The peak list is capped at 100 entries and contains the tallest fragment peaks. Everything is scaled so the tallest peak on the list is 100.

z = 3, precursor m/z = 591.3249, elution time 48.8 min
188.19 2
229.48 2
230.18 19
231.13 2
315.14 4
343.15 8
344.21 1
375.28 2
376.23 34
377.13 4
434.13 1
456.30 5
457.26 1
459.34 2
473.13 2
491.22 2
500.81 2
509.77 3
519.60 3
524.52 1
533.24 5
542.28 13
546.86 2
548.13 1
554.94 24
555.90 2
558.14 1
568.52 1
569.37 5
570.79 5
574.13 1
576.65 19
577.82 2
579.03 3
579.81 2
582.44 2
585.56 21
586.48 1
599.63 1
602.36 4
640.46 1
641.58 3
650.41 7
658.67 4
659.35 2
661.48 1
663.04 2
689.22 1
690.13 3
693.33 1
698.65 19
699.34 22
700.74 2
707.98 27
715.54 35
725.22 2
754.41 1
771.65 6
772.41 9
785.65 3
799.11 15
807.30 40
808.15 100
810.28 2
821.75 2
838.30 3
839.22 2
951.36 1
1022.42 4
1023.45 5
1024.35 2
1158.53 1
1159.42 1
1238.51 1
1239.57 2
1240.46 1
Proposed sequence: (tmt)-ILIANTGMDTDK(tmt) + a sodium ion in place of a proton (+21.982 Da) (site open) (0.90)
Neutral mass: 1770.953 Da
Fragment ions:
  315.14 a1
  343.15 b1
  376.23 y1
  377.13 y1 isotope
  456.30 b2
  457.26 b2 isotope
  491.22 y2
  509.77 y7 2+
  569.37 b3
  585.56 prec-H2O 3+
  602.36 y9 2+
  641.58 b10 2+
  658.67 y10 2+
  699.34 b11 2+
  715.54 y11 2+

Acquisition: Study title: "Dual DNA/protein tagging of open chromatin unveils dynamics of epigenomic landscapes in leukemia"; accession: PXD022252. Material from Homo sapiens was analysed. Digestion was done with trypsin. Measured on LTQ Orbitrap (CID). The fragment scans are low resolution (about ±0.5 m/z).